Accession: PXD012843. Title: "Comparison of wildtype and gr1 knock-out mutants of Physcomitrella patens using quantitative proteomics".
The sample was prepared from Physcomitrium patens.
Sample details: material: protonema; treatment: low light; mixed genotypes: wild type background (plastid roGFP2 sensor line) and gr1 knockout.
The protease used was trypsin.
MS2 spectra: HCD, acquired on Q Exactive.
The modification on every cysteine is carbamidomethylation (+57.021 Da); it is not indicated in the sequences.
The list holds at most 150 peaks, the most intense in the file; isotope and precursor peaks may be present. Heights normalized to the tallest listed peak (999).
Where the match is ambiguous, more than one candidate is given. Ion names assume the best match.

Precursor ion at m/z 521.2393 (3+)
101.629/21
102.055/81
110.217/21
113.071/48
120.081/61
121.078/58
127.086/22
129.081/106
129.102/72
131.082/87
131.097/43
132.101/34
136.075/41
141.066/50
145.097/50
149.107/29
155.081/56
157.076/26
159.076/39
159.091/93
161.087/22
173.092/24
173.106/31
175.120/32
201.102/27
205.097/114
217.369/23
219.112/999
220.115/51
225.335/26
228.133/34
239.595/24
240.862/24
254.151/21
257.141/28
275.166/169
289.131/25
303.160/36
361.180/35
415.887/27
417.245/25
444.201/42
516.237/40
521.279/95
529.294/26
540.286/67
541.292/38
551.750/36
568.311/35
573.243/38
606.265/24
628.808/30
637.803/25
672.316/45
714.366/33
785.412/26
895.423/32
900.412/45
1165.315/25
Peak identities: 444.201 y3 +HCK, 573.243 y4 +E, 672.316 y5 +V, 785.412 y6 +I, 900.412 y7 +D, 516.237 y8++ +M, 551.750 y9++ +A, 637.803 y11++ +AT, 159.076 b2 +GT, 129.102 y1-H2O, 289.131 y2-H2O, 141.066 b2-H2O, 131.082 a2, 102.055 Imm-E
Hits: {"GTEATAMDIVEHCK": 0.90}
Modified residues: only the fixed ones; Chemical formula: C63H104N18O24S2; Error: +3.1 ppm; Matched intensity: 18%; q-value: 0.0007; Protein: Uncharacterized protein (LOC112277050, A0A7I4CL31); Protein's organism: Physcomitrium patens; Residues whose order the peaks leave open: G1-T2, A4-T5, H12-K14